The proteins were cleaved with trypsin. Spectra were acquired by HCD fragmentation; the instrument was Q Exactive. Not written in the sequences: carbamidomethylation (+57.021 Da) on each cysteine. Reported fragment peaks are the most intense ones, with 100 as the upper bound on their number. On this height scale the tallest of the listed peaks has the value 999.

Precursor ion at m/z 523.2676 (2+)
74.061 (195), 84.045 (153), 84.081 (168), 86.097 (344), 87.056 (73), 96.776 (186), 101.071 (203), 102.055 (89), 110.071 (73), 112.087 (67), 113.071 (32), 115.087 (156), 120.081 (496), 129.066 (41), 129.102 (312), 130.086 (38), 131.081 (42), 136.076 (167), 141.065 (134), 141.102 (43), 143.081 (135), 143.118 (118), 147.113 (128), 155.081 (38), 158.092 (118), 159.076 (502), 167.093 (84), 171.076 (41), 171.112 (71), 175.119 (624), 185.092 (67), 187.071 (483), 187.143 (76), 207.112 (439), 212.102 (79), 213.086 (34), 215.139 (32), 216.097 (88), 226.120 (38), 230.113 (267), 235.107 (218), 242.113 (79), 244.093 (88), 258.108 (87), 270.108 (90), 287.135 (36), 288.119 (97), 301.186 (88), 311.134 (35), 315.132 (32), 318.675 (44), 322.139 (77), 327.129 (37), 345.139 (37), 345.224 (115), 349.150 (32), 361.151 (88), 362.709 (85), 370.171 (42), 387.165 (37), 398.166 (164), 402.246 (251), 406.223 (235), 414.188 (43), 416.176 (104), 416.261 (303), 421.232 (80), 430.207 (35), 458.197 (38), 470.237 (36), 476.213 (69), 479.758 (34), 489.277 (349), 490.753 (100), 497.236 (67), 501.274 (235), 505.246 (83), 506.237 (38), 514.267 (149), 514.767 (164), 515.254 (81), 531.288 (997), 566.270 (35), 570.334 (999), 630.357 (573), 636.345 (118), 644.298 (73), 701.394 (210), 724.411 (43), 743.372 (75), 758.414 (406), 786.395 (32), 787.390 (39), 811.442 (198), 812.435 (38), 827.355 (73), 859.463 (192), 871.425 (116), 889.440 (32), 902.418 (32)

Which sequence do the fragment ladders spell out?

A neutral mass of 1044.521 Da follows from the precursor at m/z 523.2676 with charge 2+.

Series: y; read from: C-terminus; start: water plus a proton (19.018):
y1 175.119: +156.101 = R
y3 345.224: +170.105 = a gap that fits A + V, or G + L/I (order open)
y4 416.261: +71.037 = A
y5 531.288: +115.027 = a mass that would fit D
y6 630.357: +99.069 = V
y7 701.394: +71.037 = A
y8 758.414: +57.020 = G
y9 859.463: +101.049 = T
What is left from the last y ion to MH+: 186.06 = a gap that fits W, or A + D, or E + G (order open)

b series, read from the N-terminus, starting from a proton (1.007):
b? 187.071: +186.064 = a gap that fits W, or A + D, or E + G (order open)
b? 288.119: +101.048 = T
b? 345.139: +57.020 = G
b? 416.176: +71.037 = A

Reading, N- to C-terminus: (186.064 Da)TGAV(115.027 Da)A(170.105 Da)R (unresolved stretches are given as masses).

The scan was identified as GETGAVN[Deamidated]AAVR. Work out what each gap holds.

- GE: calculated 186.064, observed 186.064
- N[Deamidated]: calculated 115.027, observed 115.027
- AV: calculated 170.106, observed 170.105
Its calculated mass is 1044.520 Da, and the precursor gives 1044.521.

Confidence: high, 99%
Assignments:
mz,ion
531.288,y5
175.119,y1
630.357,y6
159.076,a2
187.071,b2
758.414,y8
416.261,y4
230.113,internal TGA
701.394,y7
74.061,imm. T
859.463,y9
398.166,b5-H2O
514.767,p-H2O²⁺ 13C
84.045,imm. E-H2O
514.267,p-H2O²⁺
158.092,y1-NH3
345.224,y3
416.176,b5
288.119,b3
270.108,b3-H2O
102.055,imm. E
258.108,internal N[Deamidated]AA
421.232,y9-H2O²⁺
212.102,internal TGA-H2O
112.087,imm. R-NH3
497.236,b6-H2O
345.139,b4
327.129,b4-H2O